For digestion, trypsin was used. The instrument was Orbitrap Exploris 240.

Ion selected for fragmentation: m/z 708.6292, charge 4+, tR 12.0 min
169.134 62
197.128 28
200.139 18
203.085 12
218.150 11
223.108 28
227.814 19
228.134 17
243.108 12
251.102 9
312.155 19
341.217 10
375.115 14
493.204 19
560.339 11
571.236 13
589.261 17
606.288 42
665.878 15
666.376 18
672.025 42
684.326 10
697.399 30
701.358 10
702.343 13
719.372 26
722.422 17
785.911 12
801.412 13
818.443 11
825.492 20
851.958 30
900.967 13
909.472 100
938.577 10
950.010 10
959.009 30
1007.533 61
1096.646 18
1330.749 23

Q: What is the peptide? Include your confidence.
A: {"SYQNILVPVDGSDISFSAIKHAASIAK": "99%"}

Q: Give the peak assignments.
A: 169.134 (VP-CO internal), 197.128 (VP internal), 200.139 (y2-H2O), 218.150 (y2), 223.108 (a2), 228.134 (NI internal), 243.108 (QN internal), 251.102 (b2), 312.155 (PVD internal), 341.217 (NIL internal), 375.115 (DGSD internal), 493.204 (b4), 560.339 (y6), 571.236 (PVDGSD internal), 589.261 (b5-NH3), 606.288 (b5), 665.878 (y13++), 666.376 (y13++ M+1), 672.025 (y20+++), 697.399 (y7), 701.358 (b6-H2O), 702.343 (b6-NH3), 719.372 (b6), 722.422 (y14++), 801.412 (b7-NH3), 818.443 (b7), 825.492 (y8), 851.958 (y17++), 900.967 (y18-NH3++), 909.472 (y18++), 938.577 (y9), 950.010 (y19-H2O++), 959.009 (y19++), 1007.533 (y20++), 1096.646 (y11), 1330.749 (y13)

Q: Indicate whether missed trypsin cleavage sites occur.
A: 1, C-terminal to K20.

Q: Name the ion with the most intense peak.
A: m/z 909.472: y18++, the last 18 residues (DGSDISFSAIKHAASIAK), charge 2+.

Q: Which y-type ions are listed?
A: y2, y6, y7, y8, y9, y11, y13, y14, y17, y18, y19 and y20.